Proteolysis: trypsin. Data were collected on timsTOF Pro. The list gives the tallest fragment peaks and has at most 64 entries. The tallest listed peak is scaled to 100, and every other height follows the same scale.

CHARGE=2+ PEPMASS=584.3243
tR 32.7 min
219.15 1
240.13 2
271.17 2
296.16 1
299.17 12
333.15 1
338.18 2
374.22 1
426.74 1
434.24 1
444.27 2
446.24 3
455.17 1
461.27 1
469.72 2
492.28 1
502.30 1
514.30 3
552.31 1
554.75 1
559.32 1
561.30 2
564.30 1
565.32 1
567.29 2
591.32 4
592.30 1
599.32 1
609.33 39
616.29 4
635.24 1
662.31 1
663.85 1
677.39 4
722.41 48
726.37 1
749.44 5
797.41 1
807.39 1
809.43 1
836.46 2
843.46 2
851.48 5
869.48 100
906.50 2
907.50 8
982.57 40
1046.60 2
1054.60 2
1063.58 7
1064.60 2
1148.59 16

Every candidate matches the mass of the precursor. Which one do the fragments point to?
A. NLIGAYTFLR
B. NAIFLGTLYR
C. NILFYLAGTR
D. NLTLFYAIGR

B, i.e. NAIFLGTLYR. The matched b and y ions number 0 for A, 9 for B, 0 for C and 0 for D.

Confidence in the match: 99%
Fragment assignments: a3+ at 271.17; y5-H2O++ at 296.16; b3+ at 299.17; y2+ at 338.18; y7-NH3++ at 426.74; y3-NH3+ at 434.24; b4+ at 446.24; y4+ at 552.31; b5+ at 559.32; y5-H2O+ at 591.32; y5-NH3+ at 592.30; b6-NH3+ at 599.32; y5+ at 609.33; y6+ at 722.41; y7-H2O+ at 851.48; y7+ at 869.48; y8+ at 982.57